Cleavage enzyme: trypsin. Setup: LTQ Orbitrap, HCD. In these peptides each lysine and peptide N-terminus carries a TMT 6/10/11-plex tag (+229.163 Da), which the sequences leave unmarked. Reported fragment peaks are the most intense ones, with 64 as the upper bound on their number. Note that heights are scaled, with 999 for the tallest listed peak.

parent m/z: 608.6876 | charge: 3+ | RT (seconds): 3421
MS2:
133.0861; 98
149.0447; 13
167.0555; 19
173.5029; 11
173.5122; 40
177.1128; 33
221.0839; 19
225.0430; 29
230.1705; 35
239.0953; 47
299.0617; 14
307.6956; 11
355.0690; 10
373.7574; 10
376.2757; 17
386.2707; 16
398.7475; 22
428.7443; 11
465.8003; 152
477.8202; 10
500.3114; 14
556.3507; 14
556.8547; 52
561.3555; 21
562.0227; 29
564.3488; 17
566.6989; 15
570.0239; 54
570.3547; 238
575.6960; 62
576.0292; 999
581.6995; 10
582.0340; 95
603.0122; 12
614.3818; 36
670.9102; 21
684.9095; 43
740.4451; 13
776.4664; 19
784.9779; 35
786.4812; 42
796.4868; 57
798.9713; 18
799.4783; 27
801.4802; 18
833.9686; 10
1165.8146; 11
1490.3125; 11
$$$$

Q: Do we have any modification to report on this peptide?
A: Yes; phosphorylation on S5.

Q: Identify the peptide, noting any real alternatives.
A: RIDIS[Phospho]PSTLRK (near certain, 99%)

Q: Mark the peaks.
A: 376.2757 -> y1, 373.7574 -> y4++, 465.8003 -> y6++, 386.2707 -> b1, 614.3818 -> b3, 307.6956 -> b3++, 500.3114 -> y7-H3PO4++, 556.8547 -> y8-H3PO4++, 670.9102 -> y10-H3PO4++, 796.4868 -> b5-H3PO4, 398.7475 -> b5-H3PO4++, 576.0292 -> precursor-H3PO4+++, 603.0122 -> precursor-NH3+++, 230.1705 -> whole tag

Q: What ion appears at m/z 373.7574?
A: Identity of m/z 373.7574: y4++ - the last 4 residues (TLRK), charge 2+.